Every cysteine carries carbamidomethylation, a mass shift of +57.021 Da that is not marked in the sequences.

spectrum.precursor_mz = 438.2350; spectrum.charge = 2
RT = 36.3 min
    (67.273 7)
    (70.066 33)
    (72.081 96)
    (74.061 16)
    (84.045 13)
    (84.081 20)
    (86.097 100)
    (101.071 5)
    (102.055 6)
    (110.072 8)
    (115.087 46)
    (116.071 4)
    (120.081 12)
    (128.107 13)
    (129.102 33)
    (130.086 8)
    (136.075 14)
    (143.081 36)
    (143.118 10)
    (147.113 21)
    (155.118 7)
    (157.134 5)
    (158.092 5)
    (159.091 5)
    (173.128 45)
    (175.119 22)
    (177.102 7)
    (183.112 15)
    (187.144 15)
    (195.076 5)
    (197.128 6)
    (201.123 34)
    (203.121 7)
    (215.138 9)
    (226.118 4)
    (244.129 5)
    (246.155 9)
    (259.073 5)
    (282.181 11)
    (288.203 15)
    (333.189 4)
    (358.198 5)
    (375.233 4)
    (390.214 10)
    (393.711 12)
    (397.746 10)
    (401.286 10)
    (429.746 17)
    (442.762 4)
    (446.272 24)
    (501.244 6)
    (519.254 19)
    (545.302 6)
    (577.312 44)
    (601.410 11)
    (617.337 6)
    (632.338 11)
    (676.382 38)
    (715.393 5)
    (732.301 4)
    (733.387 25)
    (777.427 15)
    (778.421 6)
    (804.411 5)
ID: AATLEGWK
ID confidence: 0.99
Chemical formula: C40H62N10O12 | Bonds covered: 6 of 7 | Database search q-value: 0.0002 | From protein: Nuclear pore complex protein Nup107 (NUP107, P57740) | Location: 375-382 | Measured neutral mass: 874.455 Da | Residues whose order the peaks leave open: none
Annotation: 86.097 [imm. L/I], 115.087 [a2], 143.081 [b2], 129.102 [y1-H2O], 733.387 [y6], 147.113 [y1], 84.081 [imm. K-NH3], 519.254 [y4], 74.061 [imm. T], 84.045 [imm. E-H2O], 393.711 [y7-H2O^2+], 632.338 [y5], 390.214 [y3], 130.086 [y1-NH3], 501.244 [y4-H2O], 102.055 [imm. E], 244.129 [b3], 159.091 [imm. W], 226.118 [b3-H2O], 333.189 [y2]

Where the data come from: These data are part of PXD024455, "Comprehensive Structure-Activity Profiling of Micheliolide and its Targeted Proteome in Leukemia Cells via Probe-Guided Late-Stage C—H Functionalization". This one is from Homo sapiens. The sample: strain: M9-ENL1; material: cell lysate; extract: neutravidin pull-down with biotinylated micheliolide probe. Proteins were proteolysed with trypsin. The instrument was Q Exactive Plus, and the fragmentation method was HCD.